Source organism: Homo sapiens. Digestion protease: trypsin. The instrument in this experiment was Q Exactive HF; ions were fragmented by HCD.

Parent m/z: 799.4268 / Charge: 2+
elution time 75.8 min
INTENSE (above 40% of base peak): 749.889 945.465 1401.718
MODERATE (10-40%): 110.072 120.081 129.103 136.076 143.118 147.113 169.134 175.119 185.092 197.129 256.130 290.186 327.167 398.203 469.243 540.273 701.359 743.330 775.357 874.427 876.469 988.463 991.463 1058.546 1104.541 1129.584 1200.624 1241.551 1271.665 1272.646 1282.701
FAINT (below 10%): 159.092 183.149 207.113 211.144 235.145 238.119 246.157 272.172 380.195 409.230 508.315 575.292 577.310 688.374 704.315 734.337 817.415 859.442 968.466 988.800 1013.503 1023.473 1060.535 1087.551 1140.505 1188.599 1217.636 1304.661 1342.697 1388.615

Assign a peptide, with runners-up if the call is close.
VPPSLLC(+71.04)EINTNAR, confident, 99%

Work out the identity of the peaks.
y1 +R 175.119; y2 +A 246.157; y5 +NTN 575.292; y6 +I 688.374; y7 +E 817.415; y8 +C(+71.04) 991.463; y9 +L 1104.541; y10 +L 1217.636; y11 +S 1304.661; y12 +P 1401.718; y12(2+) 701.359; y13(2+) +P 749.889; b2 +VP 197.129; a2 169.134; int PPSLL 508.315

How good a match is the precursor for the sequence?
The m/z calculates to 799.4220, so the error is +6.0 ppm.

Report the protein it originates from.
p21-activated protein kinase-interacting protein 1 (PAK1IP1, Q9NWT1), residues 282 to 295.

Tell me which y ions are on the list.
y1, y2, y5, y6, y7, y8, y9, y10, y11, y12 and y13.

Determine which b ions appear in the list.
b2.